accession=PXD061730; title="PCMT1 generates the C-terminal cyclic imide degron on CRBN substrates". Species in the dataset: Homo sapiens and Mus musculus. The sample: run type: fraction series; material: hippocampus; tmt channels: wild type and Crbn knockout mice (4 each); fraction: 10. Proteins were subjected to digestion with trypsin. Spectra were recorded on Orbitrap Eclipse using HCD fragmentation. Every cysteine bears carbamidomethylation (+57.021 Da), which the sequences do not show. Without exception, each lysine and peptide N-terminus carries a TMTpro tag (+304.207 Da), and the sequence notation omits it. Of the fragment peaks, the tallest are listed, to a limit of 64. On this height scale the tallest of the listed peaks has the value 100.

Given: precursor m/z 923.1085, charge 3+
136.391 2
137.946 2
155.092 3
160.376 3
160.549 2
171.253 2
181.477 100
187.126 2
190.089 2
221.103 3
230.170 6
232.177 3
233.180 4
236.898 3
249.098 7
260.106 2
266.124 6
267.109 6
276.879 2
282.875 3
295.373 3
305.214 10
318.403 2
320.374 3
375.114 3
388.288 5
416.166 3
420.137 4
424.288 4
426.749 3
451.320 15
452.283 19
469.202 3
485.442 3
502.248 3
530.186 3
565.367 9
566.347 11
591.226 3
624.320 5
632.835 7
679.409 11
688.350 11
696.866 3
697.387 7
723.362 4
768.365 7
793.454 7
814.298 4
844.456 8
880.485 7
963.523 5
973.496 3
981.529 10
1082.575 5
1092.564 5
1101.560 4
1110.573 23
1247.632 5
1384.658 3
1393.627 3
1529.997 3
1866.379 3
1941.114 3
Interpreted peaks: 1110.573 [b7], 452.283 [b1], 451.320 [y1], 566.347 [y2], 679.409 [b3], 688.350 [b9 2+], 305.214 [cleaved tag], 981.529 [b6], 565.367 [b2], 844.456 [y4], 793.454 [b4], 880.485 [b5], 768.365 [b10 2+], 697.387 [y3], 249.098 [internal-EH-H2O], 267.109 [internal-EH], 266.124 [internal-HQ], 1092.564 [b7-H2O], 963.523 [b6-H2O], 1082.575 [a7], 624.320 [b8 2+], 1247.632 [b8], 420.137 [internal-QCM], 424.288 [a1], 1101.560 [y6], 973.496 [y5], 260.106 [internal-MQ]
Call: FLNNSTEHQCMQEFMDK - 99%
Modified residues: only the fixed ones | Error: -0.9 ppm | Intensity explained: 51% | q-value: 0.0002 | Order not fixed by the main ion series: none